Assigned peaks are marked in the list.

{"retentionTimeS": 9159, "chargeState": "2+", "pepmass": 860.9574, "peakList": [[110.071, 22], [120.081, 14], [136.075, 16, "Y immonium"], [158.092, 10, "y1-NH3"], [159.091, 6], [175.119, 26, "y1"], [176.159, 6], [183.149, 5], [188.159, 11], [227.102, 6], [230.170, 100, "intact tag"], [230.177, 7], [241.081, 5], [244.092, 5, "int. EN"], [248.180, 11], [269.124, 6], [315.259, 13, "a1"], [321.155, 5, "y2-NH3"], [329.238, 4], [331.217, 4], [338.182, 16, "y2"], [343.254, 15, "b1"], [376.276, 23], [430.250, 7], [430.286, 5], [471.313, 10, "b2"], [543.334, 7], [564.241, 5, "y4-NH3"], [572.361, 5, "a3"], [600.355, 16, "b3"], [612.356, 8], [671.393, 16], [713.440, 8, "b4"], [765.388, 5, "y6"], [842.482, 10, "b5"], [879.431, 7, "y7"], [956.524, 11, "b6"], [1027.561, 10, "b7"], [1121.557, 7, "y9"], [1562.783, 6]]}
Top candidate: (+229.16)-LQEIENAINEYR (near certain, 99%)
PTMs: a TMT 6/10/11-plex tag on the N-terminus; Molecular formula: C72[13C]4H122N19[15N]O25; Mass error: +0.5 ppm; Intensity explained: 62%; Bond coverage: 9 of 11; Precursor neutral mass: 1719.900 Da

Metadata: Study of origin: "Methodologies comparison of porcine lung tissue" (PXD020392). The analysed material came from Sus scrofa domesticus. The sample: material: lung tissue; tmt mix: control and hydrogen sulfide inhalation lung samples; fraction: fraction 4. Enzyme used for proteolysis: trypsin. The peptide ions were fragmented by HCD; the mass spectrometer was Orbitrap Fusion Lumos.